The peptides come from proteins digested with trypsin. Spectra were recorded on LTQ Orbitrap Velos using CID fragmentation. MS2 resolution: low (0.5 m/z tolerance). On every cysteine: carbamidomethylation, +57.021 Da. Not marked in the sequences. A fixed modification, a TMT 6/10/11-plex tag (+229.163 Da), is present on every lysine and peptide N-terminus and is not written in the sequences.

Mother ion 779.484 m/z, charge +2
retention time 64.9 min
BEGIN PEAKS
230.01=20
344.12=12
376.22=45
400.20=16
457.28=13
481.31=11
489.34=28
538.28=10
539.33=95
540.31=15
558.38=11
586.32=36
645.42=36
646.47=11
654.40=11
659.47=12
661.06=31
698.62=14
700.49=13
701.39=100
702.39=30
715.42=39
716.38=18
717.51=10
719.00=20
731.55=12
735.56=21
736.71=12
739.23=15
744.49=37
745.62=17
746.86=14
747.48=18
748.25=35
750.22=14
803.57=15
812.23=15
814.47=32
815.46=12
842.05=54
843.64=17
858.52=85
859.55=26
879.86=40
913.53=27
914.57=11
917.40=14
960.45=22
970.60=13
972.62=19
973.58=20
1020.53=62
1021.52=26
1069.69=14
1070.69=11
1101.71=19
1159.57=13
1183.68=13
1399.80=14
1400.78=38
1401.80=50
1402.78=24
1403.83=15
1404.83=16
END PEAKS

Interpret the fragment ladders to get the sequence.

The precursor at m/z 779.484, charge 2+, has a neutral mass of 1556.953 Da.

y ions in order from the C-terminus, measured from water plus a proton (19.018):
y1 376.22: +357.20 = K(+229.16)
y2 489.34: +113.12 = L/I
y(n) 645.42: +156.08 = maybe R, or G + V; order not shown
y(n) 744.49: +99.07 = V
y(n) 843.64: +99.15 = V
y(n) 972.62: +128.98 = E
y(n) 1101.71: +129.09 = E
Delta mass, final y ion to intact peptide (MH+): 456.25 = maybe A + R, or L/I + N, or Q + V, after taking off the terminal +229.16; order not shown

b series from the N-terminal end, starting value H+ (1.007):
b1 344.12: +343.11 = N with the terminal +229.16
b2 457.28: +113.16 = L/I
b3 586.32: +129.04 = E
b4 715.42: +129.10 = E
b5 814.47: +99.05 = V
b6 913.53: +99.06 = V
b7 970.60: +57.07 = G
b8 1069.69: +99.09 = V
From the last b ion up to MH+ less water: 470.26 = maybe K(+229.16) + L/I; order not shown

The matched peptide reads NIEEVVGVLK and has a calculated mass of 1556.954 Da. The mass differences alone cannot distinguish L from I.

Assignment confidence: 99%
Assignments: y1 376.22; y2 489.34; y4 645.42; y5 744.49; y6 843.64; y7 972.62; y8 1101.71; b1 344.12; b2 457.28; b3 586.32; b4 715.42; b5 814.47; b6 913.53; b7 970.60; b8 1069.69; a3 558.38; y4 M+1 646.47; b4 M+1 716.38; y5 M+1 745.62; b5 M+1 815.46; b6 M+1 914.57; b8 M+1 1070.69